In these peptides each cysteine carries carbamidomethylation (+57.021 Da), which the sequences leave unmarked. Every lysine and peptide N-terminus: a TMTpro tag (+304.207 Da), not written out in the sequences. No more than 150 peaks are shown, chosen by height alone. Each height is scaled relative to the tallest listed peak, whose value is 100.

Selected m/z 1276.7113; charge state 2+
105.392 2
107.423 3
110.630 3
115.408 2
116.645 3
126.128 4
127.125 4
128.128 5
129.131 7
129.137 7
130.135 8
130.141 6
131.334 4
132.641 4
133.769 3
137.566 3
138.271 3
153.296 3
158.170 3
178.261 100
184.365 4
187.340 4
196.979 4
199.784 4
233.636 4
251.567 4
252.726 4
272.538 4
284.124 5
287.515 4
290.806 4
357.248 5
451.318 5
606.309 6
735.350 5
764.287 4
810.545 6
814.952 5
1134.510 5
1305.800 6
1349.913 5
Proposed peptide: EGDETPNSIPADIVFVIK [90%]
Elemental formula: C103[13C]14H188N22[15N]4O36; Precursor mass error: +2.0 ppm; Matched intensity: 27%; Bonds covered: 6 of 17; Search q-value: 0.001; Taxon: Mus musculus; Precursor neutral mass: 2551.408 Da
Annotated peaks:
130.135: reporter
129.137: reporter
129.131: reporter
1305.800: y9+
606.309: b3+
810.545: y4+
130.141: reporter
128.128: reporter
451.318: y1+
1134.510: b8+
735.350: b4+
126.128: reporter
127.125: reporter

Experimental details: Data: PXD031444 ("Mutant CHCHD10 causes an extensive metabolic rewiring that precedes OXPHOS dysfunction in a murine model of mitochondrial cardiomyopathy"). The sample was prepared from Mus musculus. Sample conditions: material: heart. Digestion of the proteins employed trypsin. Instrument = Orbitrap Fusion Lumos; fragmentation = HCD.